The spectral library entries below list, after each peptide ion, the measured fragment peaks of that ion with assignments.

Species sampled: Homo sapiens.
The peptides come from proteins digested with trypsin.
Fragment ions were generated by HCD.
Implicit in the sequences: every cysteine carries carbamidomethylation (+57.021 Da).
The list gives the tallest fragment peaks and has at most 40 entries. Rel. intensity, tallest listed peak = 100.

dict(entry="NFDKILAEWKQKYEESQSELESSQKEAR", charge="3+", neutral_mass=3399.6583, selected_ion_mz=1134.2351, data=[(129.102, 43), (175.119, 15, "y1"), (226.118, 19), (234.124, 60, "a2"), (244.129, 45, "int. DK"), (246.156, 33, "y2"), (262.118, 55, "b2"), (375.199, 15, "y3"), (377.145, 37, "b3"), (503.293, 14, "y4"), (505.240, 30, "b4"), (590.329, 12, "a5"), (600.314, 24, "b5-H2O"), (601.293, 12, "b5-NH3"), (618.324, 74, "b5"), (718.384, 19, "y6"), (731.408, 32, "b6"), (802.446, 15, "b7"), (805.416, 51, "y7"), (931.490, 14, "b8"), (934.459, 47, "y8"), (1047.542, 50, "y9"), (1070.009, 14), (1128.555, 25, "precursor-NH3 3+"), (1142.553, 14, "y19 2+"), (1176.587, 29, "y10"), (1235.597, 25, "y20 2+"), (1263.616, 58, "y11"), (1300.117, 17, "y21 2+"), (1335.636, 33, "y22 2+"), (1383.670, 17, "y23-NH3 2+"), (1391.674, 18, "y12"), (1392.177, 50, "y23 2+"), (1392.677, 100, "y23 2+ isotope"), (1448.719, 27, "y24 2+"), (1478.706, 37, "y13"), (1513.267, 13), (1607.750, 22, "y14"), (1736.793, 20, "y15"), (1899.854, 20, "y16")])
Confidence in the match: firm, 99%